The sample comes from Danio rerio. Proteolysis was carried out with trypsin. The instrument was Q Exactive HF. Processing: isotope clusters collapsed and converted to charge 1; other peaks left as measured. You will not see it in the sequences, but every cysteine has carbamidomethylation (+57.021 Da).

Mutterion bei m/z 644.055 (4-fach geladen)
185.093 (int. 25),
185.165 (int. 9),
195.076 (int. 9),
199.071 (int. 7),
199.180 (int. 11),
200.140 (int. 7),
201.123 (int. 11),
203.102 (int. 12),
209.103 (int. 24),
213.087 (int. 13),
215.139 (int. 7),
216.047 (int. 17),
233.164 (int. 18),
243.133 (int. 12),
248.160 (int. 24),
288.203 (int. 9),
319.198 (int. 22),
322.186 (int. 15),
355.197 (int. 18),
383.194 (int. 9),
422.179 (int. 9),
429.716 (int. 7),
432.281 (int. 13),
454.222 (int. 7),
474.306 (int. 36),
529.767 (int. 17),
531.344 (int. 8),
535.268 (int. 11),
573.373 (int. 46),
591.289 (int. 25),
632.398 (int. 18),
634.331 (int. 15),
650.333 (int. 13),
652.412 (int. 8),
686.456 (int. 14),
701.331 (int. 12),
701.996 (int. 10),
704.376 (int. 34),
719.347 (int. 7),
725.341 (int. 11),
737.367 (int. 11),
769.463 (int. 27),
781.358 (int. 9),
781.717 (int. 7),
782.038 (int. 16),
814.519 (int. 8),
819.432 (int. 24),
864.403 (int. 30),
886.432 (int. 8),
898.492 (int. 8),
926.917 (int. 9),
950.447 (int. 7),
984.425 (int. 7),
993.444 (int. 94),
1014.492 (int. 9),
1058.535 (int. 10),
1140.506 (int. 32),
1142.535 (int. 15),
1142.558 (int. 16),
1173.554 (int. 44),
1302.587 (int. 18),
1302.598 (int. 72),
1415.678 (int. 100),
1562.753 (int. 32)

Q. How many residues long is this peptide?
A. Residues: 22.

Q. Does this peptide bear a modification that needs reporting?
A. No, none to report.

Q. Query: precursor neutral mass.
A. 2572.191 Da = 4 × (m/z − 1.00728).

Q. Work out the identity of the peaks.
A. 248.160 y2 +TK, 319.198 y3 +A, 432.281 y4 +L, 531.344 y5 +V, 632.398 y6 +T, 769.463 y7 +H, 898.492 y8 +E, 1058.535 y9 +C, 529.767 y9^2, 1173.554 y10 +D, 1302.598 y11 +E, 1415.678 y12 +I, 1562.753 y13 +F, 701.331 y17^3, 781.717 y20^3 +GLA, 213.087 b2-H2O, 383.194 b4-H2O, 454.222 b5-H2O, 591.289 b6-H2O, 704.376 b7-H2O, 864.403 b8-H2O, 993.444 b9-H2O, 1140.506 b10-H2O, 203.102 a2, 201.123 TV internal, 209.103 AH internal, 215.139 IE-CO internal, 243.133 IE internal, 322.186 LAH internal

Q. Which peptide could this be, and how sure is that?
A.
1. ETGLAHLCEFIEDCEHTVLATK | 0.99

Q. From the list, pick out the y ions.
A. y2, y3, y4, y5, y6, y7, y8, y9, y10, y11, y12, y13, y17 and y20.

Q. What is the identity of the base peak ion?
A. Peak m/z 1415.678 -> y12: the last 12 residues (IEDCEHTVLATK), charge 1+.

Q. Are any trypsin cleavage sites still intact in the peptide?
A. Missed sites: 0.